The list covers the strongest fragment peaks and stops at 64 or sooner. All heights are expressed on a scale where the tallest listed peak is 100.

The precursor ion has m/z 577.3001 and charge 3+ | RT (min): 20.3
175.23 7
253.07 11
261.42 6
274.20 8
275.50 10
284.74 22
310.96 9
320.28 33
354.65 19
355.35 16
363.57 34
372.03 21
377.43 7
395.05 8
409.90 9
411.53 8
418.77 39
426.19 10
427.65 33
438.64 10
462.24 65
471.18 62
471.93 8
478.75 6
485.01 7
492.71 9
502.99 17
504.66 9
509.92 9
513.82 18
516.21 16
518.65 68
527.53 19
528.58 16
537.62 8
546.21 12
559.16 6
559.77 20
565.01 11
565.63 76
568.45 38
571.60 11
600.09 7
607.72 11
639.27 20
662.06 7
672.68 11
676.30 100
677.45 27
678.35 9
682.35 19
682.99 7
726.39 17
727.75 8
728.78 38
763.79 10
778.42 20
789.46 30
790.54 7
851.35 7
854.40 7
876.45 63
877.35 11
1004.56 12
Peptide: [TMT6plex]-HSNASQSLC[Carbamidomethyl]EIVR
Confidence in the match: 0.99
Formula: C68[13C]4H121N22[15N]O24S; Calculated mass: 1728.8780 Da; Mass error: +0.3 ppm; Share of listed intensity explained: 62%; Bonds covered: 10 of 12; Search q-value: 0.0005; Order not shown by the fragments: S2-N3, E10-I11
Interpreted peaks: 676.30 y5, 462.24 b7-H2O++, 876.45 y7, 471.18 b7++, 418.77 b6-H2O++, 728.78 b11++, 568.45 b3, 363.57 b5++, 320.28 b4++, 427.65 b6++, 789.46 y6, 677.45 y5 iso1, 284.74 b3++, 778.42 b12++, 639.27 b4 or y11++, 682.35 y12++, 726.39 b5, 502.99 y8++, 516.21 y4, 1004.56 y8, 546.21 y9++, 571.60 parent-H2O+++, 607.72 b9++, 877.35 y7 iso1, 426.19 a2, 438.64 y7++, 274.20 y2, 854.40 b6, 790.54 y6 iso1, 175.23 y1

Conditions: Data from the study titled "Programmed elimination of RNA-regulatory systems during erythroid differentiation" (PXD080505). Species in the dataset: Homo sapiens and Mus musculus. The study asks how the CTLH (GID) ubiquitin ligase complex, directed by YPEL5, eliminates RNA-regulatory proteins during late erythropoiesis. These runs are the 12 basic reversed-phase fractions of one TMT-multiplexed proteomics experiment on sorted blood reticulocytes, apparently comparing mice deficient in UBE2H or MAEA (CTLH pathway components) with controls. Recorded for this sample: material: sorted blood reticulocytes; method: TMT multiplexed, SPS-MS3 with FAIMS; fraction: BPRP fraction 11. The digesting enzyme was trypsin. Fragmentation | CID. Fragment masses are of low resolution, good to about 0.5 m/z.